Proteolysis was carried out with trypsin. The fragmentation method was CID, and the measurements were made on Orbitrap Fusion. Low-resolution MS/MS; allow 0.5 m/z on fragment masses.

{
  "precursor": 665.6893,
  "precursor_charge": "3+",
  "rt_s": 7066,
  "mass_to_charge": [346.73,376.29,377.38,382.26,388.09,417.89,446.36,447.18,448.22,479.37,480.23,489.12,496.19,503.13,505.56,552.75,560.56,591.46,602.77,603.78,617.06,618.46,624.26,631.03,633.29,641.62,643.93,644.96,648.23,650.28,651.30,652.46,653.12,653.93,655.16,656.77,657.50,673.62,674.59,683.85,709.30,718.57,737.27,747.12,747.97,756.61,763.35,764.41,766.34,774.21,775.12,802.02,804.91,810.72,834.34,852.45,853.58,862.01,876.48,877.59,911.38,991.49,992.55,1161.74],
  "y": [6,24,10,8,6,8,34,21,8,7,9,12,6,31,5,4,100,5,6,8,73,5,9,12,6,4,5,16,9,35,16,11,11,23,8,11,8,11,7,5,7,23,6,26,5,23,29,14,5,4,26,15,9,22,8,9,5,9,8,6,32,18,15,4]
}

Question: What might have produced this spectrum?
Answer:
  [+229.1629]-HIPDAAGLDLLM[+15.9949]DNVR	99%

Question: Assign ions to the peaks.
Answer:
m/z 346.73: b(4)^2+
m/z 382.26: b(5)^2+ or y(6)^2+
m/z 388.09: y(3)
m/z 417.89: b(6)^2+
m/z 446.36: b(7)^2+
m/z 480.23: b(2)
m/z 496.19: y(8)^2+
m/z 503.13: y(4) or b(8)^2+
m/z 552.75: y(9)^2+
m/z 560.56: b(9)^2+
m/z 617.06: b(10)^2+ or y(11)^2+
m/z 633.29: y(5)-NH3
m/z 650.28: y(5)
m/z 651.30: y(5) isotope
m/z 673.62: b(11)^2+
m/z 747.12: b(12)^2+
m/z 763.35: y(6)
m/z 764.41: y(6) isotope
m/z 804.91: b(13)^2+
m/z 834.34: b(6)
m/z 852.45: b(14)-H2O^2+
m/z 876.48: y(7)
m/z 911.38: b(15)^2+
m/z 991.49: y(8)